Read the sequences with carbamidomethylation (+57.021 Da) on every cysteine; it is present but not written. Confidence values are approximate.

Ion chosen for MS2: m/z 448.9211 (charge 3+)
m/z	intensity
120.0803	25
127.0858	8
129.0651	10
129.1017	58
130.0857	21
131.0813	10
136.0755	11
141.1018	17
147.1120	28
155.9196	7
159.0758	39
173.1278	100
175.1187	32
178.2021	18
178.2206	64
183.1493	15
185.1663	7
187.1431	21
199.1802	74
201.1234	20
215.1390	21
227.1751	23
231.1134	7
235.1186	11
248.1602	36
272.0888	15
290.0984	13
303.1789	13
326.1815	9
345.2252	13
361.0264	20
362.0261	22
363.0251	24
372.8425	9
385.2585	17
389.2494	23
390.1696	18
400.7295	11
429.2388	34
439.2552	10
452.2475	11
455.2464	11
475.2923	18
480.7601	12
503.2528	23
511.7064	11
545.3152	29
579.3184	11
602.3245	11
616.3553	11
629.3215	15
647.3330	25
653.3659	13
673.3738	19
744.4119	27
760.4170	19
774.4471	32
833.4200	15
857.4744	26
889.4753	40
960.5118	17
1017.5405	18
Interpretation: ILTGADGK[GG]NLTK
Probability: 99%
Elemental formula: C57H101N17O20; Error: +0.4 ppm; Share of listed intensity explained: 28%; Bonds covered: 8 of 11; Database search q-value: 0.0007; Species: Homo sapiens; Residues whose order the peaks leave open: G7-K8, N9-L10
Labelled peaks:
120.0803	25	none
127.0858	8	none
129.0651	10	none
129.1017	58	y1-H2O
130.0857	21	y1-NH3
131.0813	10	none
136.0755	11	none
141.1018	17	none
147.1120	28	y1
155.9196	7	none
159.0758	39	none
173.1278	100	none
175.1187	32	none
178.2021	18	none
178.2206	64	none
183.1493	15	none
185.1663	7	none
187.1431	21	none
199.1802	74	a2
201.1234	20	none
215.1390	21	none
227.1751	23	b2
231.1134	7	none
235.1186	11	none
248.1602	36	y2
272.0888	15	none
290.0984	13	none
303.1789	13	none
326.1815	9	none
345.2252	13	none
361.0264	20	none
362.0261	22	none
363.0251	24	none
372.8425	9	none
385.2585	17	none
389.2494	23	none
390.1696	18	none
400.7295	11	none
429.2388	34	none
439.2552	10	none
452.2475	11	none
455.2464	11	none
475.2923	18	y4
480.7601	12	y8^2
503.2528	23	none
511.7064	11	none
545.3152	29	none
579.3184	11	none
602.3245	11	none
616.3553	11	none
629.3215	15	none
647.3330	25	none
653.3659	13	none
673.3738	19	none
744.4119	27	none
760.4170	19	none
774.4471	32	y6
833.4200	15	none
857.4744	26	none
889.4753	40	y7
960.5118	17	y8
1017.5405	18	y9

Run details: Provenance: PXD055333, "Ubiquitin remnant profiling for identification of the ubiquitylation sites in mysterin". Sample species: Homo sapiens. Sample details: strain: HEK293T; material: cells; genotype: mysterin RING finger mutant (H4014N) overexpression; extract: K-ε-GG ubiquitin remnant peptide enrichment. Digestion: trypsin. Acquisition details: instrument Orbitrap Fusion Lumos, fragmentation HCD.